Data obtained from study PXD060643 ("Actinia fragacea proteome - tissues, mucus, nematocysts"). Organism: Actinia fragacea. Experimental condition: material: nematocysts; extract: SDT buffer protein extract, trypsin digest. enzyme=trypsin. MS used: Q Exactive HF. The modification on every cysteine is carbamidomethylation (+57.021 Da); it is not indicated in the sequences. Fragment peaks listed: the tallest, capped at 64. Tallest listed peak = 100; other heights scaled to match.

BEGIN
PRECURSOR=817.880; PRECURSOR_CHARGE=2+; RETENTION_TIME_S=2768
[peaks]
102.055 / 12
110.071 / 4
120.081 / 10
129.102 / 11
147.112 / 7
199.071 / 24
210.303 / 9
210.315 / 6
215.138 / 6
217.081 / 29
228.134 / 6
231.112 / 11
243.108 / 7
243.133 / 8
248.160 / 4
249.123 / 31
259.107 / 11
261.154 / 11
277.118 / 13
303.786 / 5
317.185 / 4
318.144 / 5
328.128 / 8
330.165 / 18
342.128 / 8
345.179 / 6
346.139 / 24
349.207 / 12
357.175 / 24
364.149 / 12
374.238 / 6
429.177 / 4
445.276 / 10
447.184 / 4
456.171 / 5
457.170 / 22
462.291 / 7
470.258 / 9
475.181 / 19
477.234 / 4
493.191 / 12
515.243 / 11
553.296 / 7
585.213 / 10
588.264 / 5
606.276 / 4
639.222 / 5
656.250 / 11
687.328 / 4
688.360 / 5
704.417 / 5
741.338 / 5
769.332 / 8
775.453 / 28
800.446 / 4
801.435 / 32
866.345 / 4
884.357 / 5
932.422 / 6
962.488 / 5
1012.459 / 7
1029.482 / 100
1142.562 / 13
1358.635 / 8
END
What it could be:
1) EFSELPDENEALNK - 99%
Mods: none
Protein match: Myoferlin-like isoform X1 (LOC116291256, A0A6P8HCV5)
Protein positions: 521-534
Residues the ladder does not order: E1-F2, D7-E8, N9-E10
Explained peaks: 102.055: a1, 120.081: Imm-F, 129.102: y1-H2O, 147.112: y1, 199.071: internal SE-H2O, 215.138: internal EL-CO, 217.081: internal SE, 228.134: internal LN, 243.133: internal EL, 249.123: a2, 259.107: b2-H2O, 261.154: y2, 277.118: b2, 330.165: internal SEL, 342.128: internal PDE, 346.139: b3-H2O, 364.149: b3, 374.238: y3, 445.276: y4, 456.171: internal PDEN, 475.181: b4-H2O, 477.234: internal FSEL, 493.191: b4, 515.243: y9++, 585.213: internal PDENE, 588.264: b5-H2O, 606.276: b5, 656.250: internal PDENEA, 688.360: y6, 932.422: y8, 1012.459: y9-NH3, 1029.482: y9, 1142.562: y10, 1358.635: y12